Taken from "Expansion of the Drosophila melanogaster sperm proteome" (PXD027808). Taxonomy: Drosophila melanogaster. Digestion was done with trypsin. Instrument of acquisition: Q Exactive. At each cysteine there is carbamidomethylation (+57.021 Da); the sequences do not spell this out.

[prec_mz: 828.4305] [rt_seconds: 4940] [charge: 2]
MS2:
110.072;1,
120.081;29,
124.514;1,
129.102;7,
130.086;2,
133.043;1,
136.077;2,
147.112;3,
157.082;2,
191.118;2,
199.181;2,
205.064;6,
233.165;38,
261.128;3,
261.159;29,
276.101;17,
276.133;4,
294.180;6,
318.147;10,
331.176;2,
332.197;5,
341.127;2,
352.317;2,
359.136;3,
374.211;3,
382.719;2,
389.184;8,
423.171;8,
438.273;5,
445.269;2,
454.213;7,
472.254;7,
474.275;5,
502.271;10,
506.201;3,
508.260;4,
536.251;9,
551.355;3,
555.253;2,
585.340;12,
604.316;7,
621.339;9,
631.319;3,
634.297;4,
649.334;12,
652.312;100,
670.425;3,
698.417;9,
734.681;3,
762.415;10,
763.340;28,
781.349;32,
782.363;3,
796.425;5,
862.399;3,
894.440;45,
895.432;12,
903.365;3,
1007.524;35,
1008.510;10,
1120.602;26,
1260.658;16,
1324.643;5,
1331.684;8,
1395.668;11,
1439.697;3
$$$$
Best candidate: IFAGM(ox)LLIEPTCFK
Est. probability: 0.99
Modified residues: oxidation on M5
Precursor mass error: +0.1 ppm
Bond coverage: 11 of 13
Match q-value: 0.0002
Ions assigned:
mz,ion
120.08,imm F
129.10,y1-H2O
130.09,y1-NH3
133.04,imm C(cam)
147.11,y1
205.06,int GM(ox)
233.17,a2
261.16,b2
276.10,int AGM(ox)
276.13,int FAG
294.18,y2
318.15,int GM(ox)L
332.20,b3
341.13,int PTC-H2O
359.14,int PTC
374.21,int M(ox)LL
389.18,int AGM(ox)L
423.17,int FAGM(ox)
454.21,y3
472.25,b5-CH4SO
506.20,int PTCF
508.26,a5
536.25,b5
555.25,y4
585.34,b6-CH4SO
621.34,a6
631.32,b6-H2O
634.30,y5-H2O
649.33,b6
652.31,y5
698.42,b7-CH4SO
762.42,b7
763.34,y6-H2O
781.35,y6
796.43,prec-CH4SO^2
894.44,y7
1007.52,y8
1120.60,y9
1260.66,y11-CH4SO
1324.64,y11